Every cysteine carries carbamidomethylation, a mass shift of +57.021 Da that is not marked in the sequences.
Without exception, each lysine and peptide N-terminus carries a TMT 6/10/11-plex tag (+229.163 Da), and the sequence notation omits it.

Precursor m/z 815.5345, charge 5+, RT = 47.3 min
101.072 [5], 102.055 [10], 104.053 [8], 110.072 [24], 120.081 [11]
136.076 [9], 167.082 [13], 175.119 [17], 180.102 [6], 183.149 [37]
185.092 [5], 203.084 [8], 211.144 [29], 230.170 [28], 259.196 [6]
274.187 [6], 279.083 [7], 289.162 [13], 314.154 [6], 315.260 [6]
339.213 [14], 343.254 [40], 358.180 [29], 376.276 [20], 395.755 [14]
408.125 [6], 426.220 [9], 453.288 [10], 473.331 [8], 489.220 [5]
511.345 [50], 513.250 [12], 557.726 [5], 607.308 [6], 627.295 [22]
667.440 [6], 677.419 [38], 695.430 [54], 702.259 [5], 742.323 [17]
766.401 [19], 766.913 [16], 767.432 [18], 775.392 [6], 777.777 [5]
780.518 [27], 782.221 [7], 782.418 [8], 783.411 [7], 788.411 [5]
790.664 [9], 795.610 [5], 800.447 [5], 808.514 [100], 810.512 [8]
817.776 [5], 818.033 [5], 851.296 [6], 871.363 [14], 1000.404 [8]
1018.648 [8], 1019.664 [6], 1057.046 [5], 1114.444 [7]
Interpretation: LPAPSLPLM[+15.9949]MEGNGN[+0.9840]GHEHCS[+79.9663]DCENEEDNSHNR [very low, 30%]; or LPAPSLPLM[+15.9949]MEGN[+0.9840]GNGHEHCS[+79.9663]DCENEEDNSHNR [very low, 25%]; or LPAPSLPLMM[+15.9949]EGNGNGHEHCS[+79.9663]DCENEEDNSHNR with an M+1 precursor [very low, 15%]; or LPAPSLPLM[+15.9949]MEGNGNGHEHCS[+79.9663]DCENEEDNSHNR with an M+1 precursor [very low, 15%]
From protein: Glycylpeptide N-tetradecanoyltransferase 1 (Nmt1, O70310); Taxon: Mus musculus
Ions assigned for the first candidate: 808.514: b6 | 695.430: b5 | 511.345: b3 | 343.254: b1 | 677.419: b5-H2O | 183.149: int(LP-CO) | 211.144: int(LP) | 358.180: int(PLM[+15.9949]) | 230.170: whole tag | 780.518: a6 | 110.072: immonium H | 627.295: y5 | 175.119: y1 | 742.323: y6 | 871.363: y7 | 167.082: int(PS-H2O) | 289.162: y2 | 513.250: y4 | 102.055: immonium E | 426.220: y3 | 1000.404: y8 | 1018.648: b8 | 104.053: immonium M | 279.083: int(M[+15.9949]M) | 1114.444: y9 | 315.260: a1 | 408.125: int(M[+15.9949]ME) | 314.154: y5(2+) | 489.220: int(PLM[+15.9949]M) | 557.726: y9(2+) | 702.259: y11(2+) | 1057.046: y26(3+) | 185.092: int(PS)

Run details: The sample originates from Mus musculus. Sample details: material: liver; extract: phosphopeptides (IMAC enrichment). Peptides were generated by digestion with trypsin. Measured on Q Exactive Plus (HCD).